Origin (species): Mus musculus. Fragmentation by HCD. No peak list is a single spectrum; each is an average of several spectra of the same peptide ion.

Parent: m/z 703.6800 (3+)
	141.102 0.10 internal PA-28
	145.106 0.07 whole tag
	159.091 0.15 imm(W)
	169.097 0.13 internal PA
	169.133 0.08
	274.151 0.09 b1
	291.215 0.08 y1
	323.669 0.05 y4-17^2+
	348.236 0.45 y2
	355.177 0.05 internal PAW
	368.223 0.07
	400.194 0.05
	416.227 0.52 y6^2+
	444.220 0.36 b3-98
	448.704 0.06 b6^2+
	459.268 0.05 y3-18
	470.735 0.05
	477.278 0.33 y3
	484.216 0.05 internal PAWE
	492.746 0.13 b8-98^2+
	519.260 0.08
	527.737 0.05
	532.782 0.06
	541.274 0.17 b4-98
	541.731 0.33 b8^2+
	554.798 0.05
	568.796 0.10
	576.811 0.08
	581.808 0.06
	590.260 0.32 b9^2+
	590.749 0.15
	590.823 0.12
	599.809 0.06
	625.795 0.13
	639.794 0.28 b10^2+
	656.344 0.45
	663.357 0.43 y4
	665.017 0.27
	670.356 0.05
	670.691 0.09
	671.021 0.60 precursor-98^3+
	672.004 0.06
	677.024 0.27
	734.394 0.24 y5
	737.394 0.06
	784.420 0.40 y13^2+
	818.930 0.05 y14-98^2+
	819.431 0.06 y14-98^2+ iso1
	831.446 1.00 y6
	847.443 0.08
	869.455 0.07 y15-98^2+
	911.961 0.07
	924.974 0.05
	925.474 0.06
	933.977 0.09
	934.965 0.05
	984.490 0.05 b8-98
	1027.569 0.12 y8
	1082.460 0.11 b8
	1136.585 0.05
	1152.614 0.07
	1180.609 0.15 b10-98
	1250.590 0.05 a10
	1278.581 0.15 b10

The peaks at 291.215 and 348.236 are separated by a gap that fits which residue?
With a residue mass of 57.021, glycine (G) matches the gap of 57.021.

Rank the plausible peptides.
[iTRAQ4plex]-ETS[Phospho]PTRGEPVPAWEGK[iTRAQ4plex] [0.95]

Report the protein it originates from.
Microtubule-associated protein 1A (Map1a, Q9QYR6), residues 1632 to 1647.